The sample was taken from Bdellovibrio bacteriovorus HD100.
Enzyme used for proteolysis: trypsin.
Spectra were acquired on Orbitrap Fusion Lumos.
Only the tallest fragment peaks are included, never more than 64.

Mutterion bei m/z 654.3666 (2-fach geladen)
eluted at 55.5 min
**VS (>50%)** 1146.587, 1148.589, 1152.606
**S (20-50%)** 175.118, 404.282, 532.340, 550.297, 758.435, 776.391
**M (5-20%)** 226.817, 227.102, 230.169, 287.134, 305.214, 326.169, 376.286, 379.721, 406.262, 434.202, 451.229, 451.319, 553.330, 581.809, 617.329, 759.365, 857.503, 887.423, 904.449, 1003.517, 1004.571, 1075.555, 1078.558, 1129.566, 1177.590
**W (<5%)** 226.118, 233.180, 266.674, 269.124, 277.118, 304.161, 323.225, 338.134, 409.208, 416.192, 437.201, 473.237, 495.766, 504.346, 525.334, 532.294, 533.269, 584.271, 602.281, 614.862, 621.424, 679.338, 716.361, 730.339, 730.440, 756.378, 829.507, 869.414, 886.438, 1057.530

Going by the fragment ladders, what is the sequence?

In neutral form, the 2+ precursor at m/z 654.3666 has a mass of 1306.719 Da.

With water plus a proton (19.018) as the starting point, the y ladder from the C-terminus reads:
y1 175.118: +156.100 = R
y2 304.161: +129.043 = E
y3 451.229: +147.068 = F
y4 550.297: +99.068 = V
y5 679.338: +129.041 = E
y6 776.391: +97.053 = P
y7 904.449: +128.058 = Q
What is left from the last y ion to MH+: 403.28 = V with the terminal +304.21

b series (read from the N-terminus; start 1.007, a proton):
b1 404.282: +403.275 = V with the terminal +304.21
b2 532.340: +128.058 = Q
b4 758.435: +226.095 = possibly E + P (order not shown)
b5 857.503: +99.068 = V
b6 1004.571: +147.068 = F
From the end of the b ladder to the whole peptide (MH+, less water): 285.14 = possibly E + R, or V + W (order not shown)

Sequence matched: (+304.21)-VQPEVFER (theoretical mass 1306.721 Da).

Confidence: 0.99
Ion assignments:
- 532.340: b2
- 776.391: y6
- 175.118: y1
- 550.297: y4
- 404.282: b1
- 758.435: b4
- 904.449: y7
- 857.503: b5
- 376.286: a1
- 305.214: whole tag
- 887.423: y7-NH3
- 759.365: y6-NH3
- 434.202: y3-NH3
- 326.169: int(PEV)
- 287.134: y2-NH3
- 451.229: y3
- 1004.571: b6
- 886.438: y7-H2O
- 602.281: int(PEVFE)
- 730.440: a4
- 304.161: y2
- 473.237: int(PEVF)
- 829.507: a5
- 504.346: a2
- 533.269: y4-NH3
- 679.338: y5